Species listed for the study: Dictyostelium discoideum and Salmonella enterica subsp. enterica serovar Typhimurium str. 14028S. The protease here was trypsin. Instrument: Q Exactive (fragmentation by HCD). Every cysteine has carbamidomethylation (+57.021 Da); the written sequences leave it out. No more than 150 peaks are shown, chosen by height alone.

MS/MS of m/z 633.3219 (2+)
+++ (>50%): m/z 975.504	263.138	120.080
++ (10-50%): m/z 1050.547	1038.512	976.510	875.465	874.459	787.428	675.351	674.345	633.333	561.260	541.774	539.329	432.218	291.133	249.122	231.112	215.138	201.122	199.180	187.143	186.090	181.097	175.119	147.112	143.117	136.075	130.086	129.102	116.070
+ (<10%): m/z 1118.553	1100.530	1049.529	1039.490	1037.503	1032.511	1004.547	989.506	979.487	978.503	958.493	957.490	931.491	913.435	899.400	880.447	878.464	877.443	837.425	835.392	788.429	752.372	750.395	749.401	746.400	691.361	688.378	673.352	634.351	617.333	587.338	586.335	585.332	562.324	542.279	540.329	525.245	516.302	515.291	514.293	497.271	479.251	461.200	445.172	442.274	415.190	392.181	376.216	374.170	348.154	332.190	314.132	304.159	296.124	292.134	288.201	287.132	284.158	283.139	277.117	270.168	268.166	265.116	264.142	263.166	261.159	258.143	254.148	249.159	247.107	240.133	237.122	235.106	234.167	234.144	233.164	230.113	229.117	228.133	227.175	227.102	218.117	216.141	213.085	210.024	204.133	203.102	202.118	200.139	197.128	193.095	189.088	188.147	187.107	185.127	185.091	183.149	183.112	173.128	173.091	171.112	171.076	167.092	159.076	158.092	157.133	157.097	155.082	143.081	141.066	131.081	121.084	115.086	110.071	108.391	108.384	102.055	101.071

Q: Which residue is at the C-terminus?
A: Arginine [R].

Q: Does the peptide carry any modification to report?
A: Yes, specifically methylation on E2.

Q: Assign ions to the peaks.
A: 175.119 y1 +R, 304.159 y2 +E, 432.218 y3 +Q, 561.260 y4 +E, 674.345 y5 +I, 787.428 y6 +L, 874.459 y7 +S, 975.504 y8 +T, 1118.553 y9 +E[Methyl], 291.133 b2 +FE[Methyl], 392.181 b3 +T, 158.092 y1-NH3, 287.132 y2-NH3, 415.190 y3-NH3, 957.490 y8-H2O, 479.251 y8-H2O++, 374.170 b3-H2O, 461.200 b4-H2O, 263.138 a2, 171.076 int(TS-H2O), 173.128 int(SL-CO), 183.112 int(SL-H2O), 189.088 int(TS), 199.180 int(LI-CO), 201.122 int(SL), 227.175 int(LI), 101.071 imm(Q), 102.055 imm(E), 120.080 imm(F), 121.084 imm(F) isotope, 264.142 a2 isotope, 292.134 b2 isotope, 675.351 y5 isotope, 788.429 y6 isotope, 875.465 y7 isotope, 958.493 y8-H2O isotope, 976.510 y8 isotope

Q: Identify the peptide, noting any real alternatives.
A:
- FE[Methyl]TSLIEQER [fairly high, 90%]

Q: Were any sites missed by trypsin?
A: Zero missed sites.

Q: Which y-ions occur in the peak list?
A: y1, y2, y3, y4, y5, y6, y7, y8 and y9.

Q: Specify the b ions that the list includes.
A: b2 and b3.